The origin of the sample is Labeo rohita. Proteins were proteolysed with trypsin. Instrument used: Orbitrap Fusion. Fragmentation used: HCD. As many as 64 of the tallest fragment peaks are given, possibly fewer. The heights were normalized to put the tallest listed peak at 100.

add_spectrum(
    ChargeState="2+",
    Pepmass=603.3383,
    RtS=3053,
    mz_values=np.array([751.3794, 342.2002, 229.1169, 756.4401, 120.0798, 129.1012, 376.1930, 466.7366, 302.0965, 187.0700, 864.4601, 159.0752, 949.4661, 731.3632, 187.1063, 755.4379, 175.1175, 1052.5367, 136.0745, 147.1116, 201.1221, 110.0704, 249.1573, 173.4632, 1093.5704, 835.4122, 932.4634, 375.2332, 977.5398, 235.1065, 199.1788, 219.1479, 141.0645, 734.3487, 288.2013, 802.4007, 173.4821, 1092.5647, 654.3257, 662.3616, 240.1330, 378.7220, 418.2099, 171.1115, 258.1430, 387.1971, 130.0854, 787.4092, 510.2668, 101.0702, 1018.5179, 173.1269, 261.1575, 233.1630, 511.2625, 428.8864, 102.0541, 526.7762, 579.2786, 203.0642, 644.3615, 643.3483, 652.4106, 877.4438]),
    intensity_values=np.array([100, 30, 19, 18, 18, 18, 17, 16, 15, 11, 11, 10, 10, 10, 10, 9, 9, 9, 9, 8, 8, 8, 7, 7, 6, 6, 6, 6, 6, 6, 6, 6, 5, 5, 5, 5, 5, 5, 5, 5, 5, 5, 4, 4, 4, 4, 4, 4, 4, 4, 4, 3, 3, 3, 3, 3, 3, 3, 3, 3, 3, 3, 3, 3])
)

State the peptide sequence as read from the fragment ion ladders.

A precursor at m/z 603.3383 with charge 2+ means a neutral mass of 1204.662 Da.

Reading from the C-terminal end, the y series starts at water plus a proton (19.018):
y1 175.1175: +156.0997 = R
y ion 654.3257: +479.2082 = an open gap
y ion 751.3794: +97.0537 = P
y ion 864.4601: +113.0807 = L/I
y ion 977.5398: +113.0797 = L/I
y ion 1092.5647: +115.0249 = D
Difference between MH+ and the last y ion: 113.10 = L/I

b-ion ladder, read starting at the N-terminus, from a single proton (1.007):
b2 229.1169: +228.1096 = a gap consistent with D + L/I, or E + V, or M + P
b3 342.2002: +113.0833 = L/I

These steps get as far as LDLLP[gap 479.2082]R, leaving the gaps open. Read L as L or I.

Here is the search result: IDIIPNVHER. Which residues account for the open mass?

NVHE weighs 479.213, for the gap of 479.2082.
Its calculated mass is 1204.656 Da, and the precursor gives 1204.662.

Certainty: 99%
Annotated peaks: 175.1175 -> y1, 654.3257 -> y5, 751.3794 -> y6, 376.1930 -> y6++, 864.4601 -> y7, 977.5398 -> y8, 1092.5647 -> y9, 229.1169 -> b2, 342.2002 -> b3, 734.3487 -> y6-NH3, 201.1221 -> a2, 102.0541 -> imm E, 110.0704 -> imm H, 1093.5704 -> y9 isotope